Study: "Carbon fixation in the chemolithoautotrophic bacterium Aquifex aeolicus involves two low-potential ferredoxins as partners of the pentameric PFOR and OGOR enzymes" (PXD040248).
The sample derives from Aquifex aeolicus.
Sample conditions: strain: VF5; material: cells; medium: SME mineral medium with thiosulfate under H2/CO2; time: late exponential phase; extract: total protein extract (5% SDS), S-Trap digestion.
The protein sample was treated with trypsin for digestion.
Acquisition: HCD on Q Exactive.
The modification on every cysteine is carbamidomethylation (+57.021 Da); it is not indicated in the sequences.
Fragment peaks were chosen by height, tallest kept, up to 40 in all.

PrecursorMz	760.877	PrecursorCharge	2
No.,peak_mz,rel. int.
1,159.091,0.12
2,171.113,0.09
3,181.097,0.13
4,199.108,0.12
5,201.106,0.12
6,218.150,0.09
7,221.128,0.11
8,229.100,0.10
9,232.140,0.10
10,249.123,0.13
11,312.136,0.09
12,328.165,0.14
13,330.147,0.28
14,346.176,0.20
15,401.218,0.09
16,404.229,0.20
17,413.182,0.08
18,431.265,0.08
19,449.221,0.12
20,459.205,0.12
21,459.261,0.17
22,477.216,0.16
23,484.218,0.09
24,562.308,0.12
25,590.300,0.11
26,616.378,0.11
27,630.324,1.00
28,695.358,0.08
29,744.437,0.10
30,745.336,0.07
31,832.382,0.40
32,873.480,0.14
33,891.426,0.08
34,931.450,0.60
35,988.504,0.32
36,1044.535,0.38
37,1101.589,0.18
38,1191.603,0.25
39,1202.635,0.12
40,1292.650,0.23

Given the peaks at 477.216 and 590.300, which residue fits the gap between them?
A residue mass of 113.084, that of leucine or isoleucine (L/I), matches the observed gap of 113.084.

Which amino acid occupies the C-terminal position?
Lysine (K)

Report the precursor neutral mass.
With 1.00728 as the proton mass, (m/z − 1.00728) × 2 = 1519.739 Da.

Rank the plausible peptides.
MPTFIVSDPEWAK, 99%

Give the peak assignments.
- y2, 218.15
- y3, 404.23
- y5, 630.32
- y7, 832.38
- y8, 931.45
- y9, 1044.54
- y10, 1191.60
- y11, 1292.65
- y12²⁺, 695.36
- b2, 229.10
- b3, 330.15
- b4, 477.22
- b5, 590.30
- b8, 891.43
- b3-H2O, 312.14
- b4-H2O, 459.21
- a2, 201.11
- a4, 449.22
- a5, 562.31
- internal PT-CO, 171.11
- internal PT-H2O, 181.10
- internal PT, 199.11
- internal TF-CO, 221.13
- internal TF, 249.12
- internal PTF-H2O, 328.17
- internal PTF, 346.18
- internal PEW, 413.18
- internal PTFI, 459.26
- internal PEWA, 484.22
- immonium W, 159.09

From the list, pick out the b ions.
b2, b3, b4, b5 and b8.